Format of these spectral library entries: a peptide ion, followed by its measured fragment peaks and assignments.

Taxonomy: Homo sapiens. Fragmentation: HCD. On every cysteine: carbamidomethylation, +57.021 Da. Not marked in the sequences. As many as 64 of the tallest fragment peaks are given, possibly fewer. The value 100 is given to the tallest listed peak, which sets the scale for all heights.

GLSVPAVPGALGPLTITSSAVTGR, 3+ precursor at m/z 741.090
101.072  13%
102.056  19%
110.072  29%
120.081  99%
129.103  100%
136.076  57%
141.102  17%
143.118  37% "a2"
147.113  13%
149.045  9%
155.082  28%
159.092  10%
159.113  12%
167.056  15%
169.097  50%
171.113  32% "b2"
173.129  17%
175.119  33% "y1"
183.150  17%
186.124  14%
187.144  17%
197.129  10%
200.140  9%
201.123  17%
211.144  11%
212.104  12%
215.139  20%
226.119  47% "int PGA"
233.164  10%
239.094  11%
240.135  70% "b3-H2O"
251.103  26%
258.145  26% "b3"
268.166  27% "int VPA"
281.051  11%
283.141  10%
294.182  14%
299.062  59%
311.208  26%
325.187  17% "int AVPG"
333.188  11% "y3"
339.203  37% "b4-H2O"
344.976  10%
351.203  10%
357.250  13%
359.028  26%
368.231  9%
396.225  13% "int PGALG"
432.257  12% "y4"
493.279  20% "int PAVPGA"
503.295  12% "y5"
504.281  12%
507.295  9% "b6-H2O"
590.327  19% "y6"
606.362  24% "b7-H2O"
663.386  10%
677.357  34% "y7"
689.401  13%
746.403  12%
778.405  61% "y8"
891.490  28% "y9"
992.536  25% "y10"
1202.678  19% "y12"
1259.698  23% "y13"
Estimated confidence: confident

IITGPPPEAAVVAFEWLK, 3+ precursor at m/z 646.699
120.081  6% "F immonium"
129.103  6% "y1-H2O"
130.087  10% "y1-NH3"
143.119  9% "int AV-CO"
147.113  16% "y1"
159.092  9% "W immonium"
171.113  11% "int AV"
171.150  8% "int VV-CO"
191.119  3% "int AF-CO"
199.145  8% "int VV"
199.181  75% "a2"
219.113  2% "int AF"
227.104  2% "int PE"
227.176  46% "b2"
260.198  10% "y2"
277.120  6% "int FE"
328.225  12% "b3"
348.156  2% "int AFE"
353.181  3% "y5-NH3++"
367.237  4% "b4-H2O"
385.247  6% "b4"
421.210  7% "int PPPE"
446.279  25% "y3"
463.201  7% "int FEW"
474.266  7%
492.251  3% "int PPPEA"
563.283  3% "int PPPEAA"
575.320  16% "y4"
579.276  2%
632.308  3%
633.303  2%
650.319  6%
662.354  3%
703.345  5%
719.383  3%
721.355  8%
722.389  91% "y5"
729.400  2%
746.393  2%
777.424  8% "y14++"
778.430  10%
793.427  100% "y6"
802.415  6%
805.448  14% "b8"
818.442  5%
820.425  11%
856.964  5%
858.477  7% "b9-H2O"
876.484  22% "b9"
892.497  77% "y7"
901.488  2%
919.490  9%
929.511  20% "b10-H2O"
947.523  55% "b10"
991.560  17% "y8"
1028.585  11% "b11-H2O"
1046.591  36% "b11"
1062.587  8%
1063.605  2%
1133.632  3% "y10"
1145.672  4%
1359.735  5% "y12"
1456.798  5% "y13"
1457.789  5% "y13 13C"
Estimated confidence: confident

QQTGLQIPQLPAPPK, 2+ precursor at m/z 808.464
120.081  5%
129.066  6%
129.103  5% "y1-H2O"
130.142  5%
131.139  5%
146.093  10%
147.113  6% "y1"
155.081  8%
175.120  6%
217.134  6%
226.119  10% "int PQ"
239.114  12% "b2-H2O"
240.098  17% "b2-NH3"
242.150  6% "int LQ"
244.166  14% "y2"
257.125  16% "b2"
299.172  6% "int GLQ"
308.197  6%
323.136  7%
323.208  5% "y3-H2O"
339.204  8% "int QIP"
341.147  6% "b3-NH3"
341.219  71% "y3"
358.171  5% "b3"
371.208  9%
379.233  7% "int LPAP"
380.156  16%
398.168  40% "b4-NH3"
400.220  11% "int QTGL"
483.258  8%
507.294  15% "int PQLPA"
509.310  30% "y5"
511.252  22% "b5-NH3"
528.280  7% "b5"
538.288  5%
573.311  5%
621.300  5%
622.394  7% "y6"
638.328  9% "b6-H2O"
639.316  12% "b6-NH3"
644.348  9%
751.409  13% "b7-H2O"
752.400  14% "b7-NH3"
769.422  5% "b7"
796.409  11%
797.402  6%
799.452  5% "prec-H2O++"
847.505  100% "y8"
869.462  14%
926.481  26%
960.590  23% "y9"
997.510  11%
999.554  8%
1000.570  7%
1071.623  8% "y10-NH3"
1088.648  14% "y10"
1089.635  12%
1201.741  5% "y11"
1242.641  5%
1257.698  9% "b12-H2O"
1258.740  9%
1359.799  17% "y13"
1395.715  8%
1396.720  8%
Estimated confidence: confident